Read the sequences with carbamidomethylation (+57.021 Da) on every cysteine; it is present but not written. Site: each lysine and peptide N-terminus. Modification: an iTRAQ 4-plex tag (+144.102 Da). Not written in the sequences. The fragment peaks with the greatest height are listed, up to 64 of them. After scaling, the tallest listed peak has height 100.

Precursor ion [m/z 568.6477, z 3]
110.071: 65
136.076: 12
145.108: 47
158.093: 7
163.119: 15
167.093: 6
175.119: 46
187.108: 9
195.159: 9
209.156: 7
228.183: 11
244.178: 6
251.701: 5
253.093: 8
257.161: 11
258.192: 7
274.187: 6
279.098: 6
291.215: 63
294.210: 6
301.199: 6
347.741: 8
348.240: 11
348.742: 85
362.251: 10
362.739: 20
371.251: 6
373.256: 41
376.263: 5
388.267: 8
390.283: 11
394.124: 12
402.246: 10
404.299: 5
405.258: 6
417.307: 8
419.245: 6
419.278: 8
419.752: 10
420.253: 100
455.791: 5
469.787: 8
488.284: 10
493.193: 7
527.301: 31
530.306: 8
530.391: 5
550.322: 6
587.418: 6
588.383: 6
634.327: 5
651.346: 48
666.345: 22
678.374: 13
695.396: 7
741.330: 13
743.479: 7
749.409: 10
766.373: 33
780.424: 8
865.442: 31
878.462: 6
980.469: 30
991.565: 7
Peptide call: KIGHDVDYDVVR
Chance of being right: 99%
Modified residues: only the fixed ones
Formula: C70[13C]6H122N20[15N]2O22
Calculated monoisotopic mass: 1702.9246 Da
From protein: Tektin-like protein 1 (Tektl1, Q9D4K7)
Residues: 451-462
Order not fixed by the main ion series: none
Marked peaks: 110.07 [imm(H)]; 136.08 [imm(Y)]; 145.11 [cleaved tag]; 158.09 [y1-NH3]; 175.12 [y1]; 209.16 [b1^2+]; 253.09 [int HD]; 257.16 [y2-NH3]; 274.19 [y2]; 279.10 [int DY]; 294.21 [b3^2+]; 362.74 [b4^2+]; 373.26 [y3]; 394.12 [int DYD]; 417.31 [b1]; 420.25 [b5^2+]; 469.79 [b6^2+]; 488.28 [y4]; 493.19 [int DVDY]; 527.30 [b7^2+]; 530.39 [b2]; 587.42 [b3]; 651.35 [y5]; 666.35 [b9^2+]; 766.37 [y6]; 865.44 [y7]; 980.47 [y8]

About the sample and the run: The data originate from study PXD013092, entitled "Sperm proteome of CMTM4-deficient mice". Species: Mus musculus. The protease here was trypsin. For these measurements the instrument was Q Exactive.